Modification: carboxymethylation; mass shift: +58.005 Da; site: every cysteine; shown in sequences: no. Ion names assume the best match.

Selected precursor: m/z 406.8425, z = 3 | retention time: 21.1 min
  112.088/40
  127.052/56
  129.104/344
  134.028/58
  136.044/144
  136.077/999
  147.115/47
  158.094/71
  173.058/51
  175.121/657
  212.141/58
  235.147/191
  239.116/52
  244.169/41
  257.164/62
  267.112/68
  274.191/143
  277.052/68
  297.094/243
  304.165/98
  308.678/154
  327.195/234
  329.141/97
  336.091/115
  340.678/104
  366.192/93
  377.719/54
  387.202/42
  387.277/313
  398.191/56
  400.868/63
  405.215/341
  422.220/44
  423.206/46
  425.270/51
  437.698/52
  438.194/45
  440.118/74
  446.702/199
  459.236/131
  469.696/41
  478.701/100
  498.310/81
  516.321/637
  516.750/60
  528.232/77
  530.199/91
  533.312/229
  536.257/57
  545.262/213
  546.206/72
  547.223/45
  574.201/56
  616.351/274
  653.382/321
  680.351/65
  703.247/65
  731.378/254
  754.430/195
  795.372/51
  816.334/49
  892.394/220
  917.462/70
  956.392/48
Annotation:
175.12	y1
304.17	y2
405.22	y3
533.31	y4
680.35	y5
340.68	y5++
795.37	y6
398.19	y6++
956.39	y7
478.70	y7++
158.09	y1-NH3
387.20	y3-H2O
616.35	y5-CH4SO
308.68	y5-CH4SO++
731.38	y6-CH4SO
366.19	y6-CH4SO++
892.39	y7-CH4SO
446.70	y7-CH4SO++
469.70	y7-H2O++
235.15	a2
440.12	int(YCD)
112.09	imm. R-NH3
136.08	imm. Y
Peptide candidates:
- VYCDM[+15.9949]KTER: 99%
Modifications: oxidation on M5 | Theoretical neutral mass: 1217.5057 Da | Precursor error: +0.0 ppm | Matched intensity: 48% | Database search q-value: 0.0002 | Observed mass: 1217.506 Da | Stretches of unproven order: V1-Y2

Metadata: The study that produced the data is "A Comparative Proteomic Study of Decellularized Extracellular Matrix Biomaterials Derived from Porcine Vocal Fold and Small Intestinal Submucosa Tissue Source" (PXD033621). The specimen is from Sus scrofa. Sample details: material: small intestinal submucosa; treatment: decellularized (commercial). The sample was digested using trypsin. Instrument: Orbitrap Fusion.